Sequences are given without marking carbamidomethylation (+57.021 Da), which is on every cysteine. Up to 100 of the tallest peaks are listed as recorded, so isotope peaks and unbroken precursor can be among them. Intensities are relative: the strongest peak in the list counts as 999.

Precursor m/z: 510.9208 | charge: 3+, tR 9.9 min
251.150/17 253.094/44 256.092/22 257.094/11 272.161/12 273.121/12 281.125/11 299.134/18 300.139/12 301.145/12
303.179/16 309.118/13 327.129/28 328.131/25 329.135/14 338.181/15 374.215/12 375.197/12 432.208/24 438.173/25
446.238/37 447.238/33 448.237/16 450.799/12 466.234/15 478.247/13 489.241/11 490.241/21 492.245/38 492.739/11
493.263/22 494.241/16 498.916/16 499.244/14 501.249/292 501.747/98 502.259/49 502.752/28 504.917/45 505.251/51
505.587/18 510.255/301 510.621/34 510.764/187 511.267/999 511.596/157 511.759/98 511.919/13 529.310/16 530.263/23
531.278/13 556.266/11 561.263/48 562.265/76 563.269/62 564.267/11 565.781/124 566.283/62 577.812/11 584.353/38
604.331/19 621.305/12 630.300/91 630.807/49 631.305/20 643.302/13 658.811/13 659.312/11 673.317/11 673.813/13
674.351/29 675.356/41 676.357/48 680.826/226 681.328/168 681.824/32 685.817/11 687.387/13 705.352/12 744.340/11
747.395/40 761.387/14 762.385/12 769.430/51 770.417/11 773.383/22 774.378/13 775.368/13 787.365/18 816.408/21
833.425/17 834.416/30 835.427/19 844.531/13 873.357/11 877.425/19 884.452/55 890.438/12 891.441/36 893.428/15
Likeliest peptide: GLTEAQRDEEVQR - secure
Modifications: none
Formula: C61H103N21O25
Calculated mass: 1529.7434 Da
Precursor error: -1.8 ppm
Explained intensity: 20%
Bonds covered: 6 of 12
Annotated peaks: 272.16 b3; 303.18 y2; 466.23 y7^2; 504.92 precursor-18^3; 505.25 precursor-17^3; 505.59 precursor-17^3 M+1; 530.26 y8^2; 565.78 y9^2; 566.28 y9^2 M+1; 630.30 y10^2; 630.81 y10^2 M+1; 631.31 y10^2 M+2; 643.30 y5-17; 680.83 y11^2; 681.33 y11^2 M+1; 681.82 y11^2 M+2
Probably co-isolated: HDGQPLAQR/2 at m/z 511.26, with 253.09 b2; 374.22 y3; 438.17 b4; 584.35 y5; 769.43 y7

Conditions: Sample: Myxococcus xanthus. The study asks how the diguanylate cyclase DmxA is recruited to the cell division site in Myxococcus xanthus and how its cytokinesis-timed c-di-GMP burst yields phenotypically similar daughter cells. Proximity labelling with miniTurbo-tagged baits (DmxA, FtsK) versus an sfGFP-miniTurbo control was used in cephalexin-treated cells to find divisome partners. Recorded for this sample: material: cells; treatment: biotin 100 µM and cephalexin 35 µg/ml; time: 4 h; medium: 1% CTT liquid medium; extract: streptavidin enrichment of biotinylated proteins, on-bead tryptic digest. Digestion protease: trypsin. Run on Orbitrap Exploris 480, fragmented with HCD.